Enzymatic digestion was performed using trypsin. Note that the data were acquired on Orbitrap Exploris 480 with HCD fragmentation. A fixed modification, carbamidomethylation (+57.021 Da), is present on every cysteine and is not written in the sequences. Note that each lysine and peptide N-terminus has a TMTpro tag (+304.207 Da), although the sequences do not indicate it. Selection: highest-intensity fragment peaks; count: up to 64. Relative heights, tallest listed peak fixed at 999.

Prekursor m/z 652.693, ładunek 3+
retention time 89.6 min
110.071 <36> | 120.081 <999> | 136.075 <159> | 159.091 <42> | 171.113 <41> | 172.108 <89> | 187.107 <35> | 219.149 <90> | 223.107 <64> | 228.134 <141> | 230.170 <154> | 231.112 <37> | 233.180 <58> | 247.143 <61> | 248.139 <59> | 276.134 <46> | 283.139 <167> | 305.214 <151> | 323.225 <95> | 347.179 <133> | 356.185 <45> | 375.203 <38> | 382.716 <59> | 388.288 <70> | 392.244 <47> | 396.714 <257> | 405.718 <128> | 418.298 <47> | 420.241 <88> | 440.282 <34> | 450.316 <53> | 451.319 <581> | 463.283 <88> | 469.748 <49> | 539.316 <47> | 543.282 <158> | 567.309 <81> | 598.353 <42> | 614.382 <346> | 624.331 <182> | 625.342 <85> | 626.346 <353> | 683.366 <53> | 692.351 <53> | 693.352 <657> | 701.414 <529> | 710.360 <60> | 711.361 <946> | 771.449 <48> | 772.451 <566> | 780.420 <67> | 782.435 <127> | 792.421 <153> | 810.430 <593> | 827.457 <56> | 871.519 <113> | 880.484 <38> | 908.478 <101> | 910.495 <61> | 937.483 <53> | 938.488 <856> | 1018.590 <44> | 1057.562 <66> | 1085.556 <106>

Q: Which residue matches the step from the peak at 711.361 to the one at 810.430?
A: Difference 99.069, in line with valine (V) (residue mass 99.068).

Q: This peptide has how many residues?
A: It has 12 residues.

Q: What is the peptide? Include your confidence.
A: N(deam)FGSVQFVASYK
How sure: firm, 99%

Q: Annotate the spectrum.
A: 120.08 imm(F), 136.08 imm(Y), 171.11 internal VA, 187.11 internal SV, 219.15 internal FV-CO, 228.13 internal VQ, 247.14 internal FV, 248.14 internal QF-CO, 276.13 internal QF, 305.21 tag ion, 375.20 internal VQF, 392.24 a1+, 420.24 b1+, 451.32 y1+, 539.32 a2+, 567.31 b2+, 614.38 y2+, 624.33 b3+, 683.37 a4+, 693.35 b4-H2O+, 701.41 y3+, 711.36 b4+, 772.45 y4+, 782.44 a5+, 792.42 b5-H2O+, 810.43 b5+, 871.52 y5+, 910.50 a6+, 938.49 b6+, 1018.59 y6+, 1057.56 a7+, 1085.56 b7+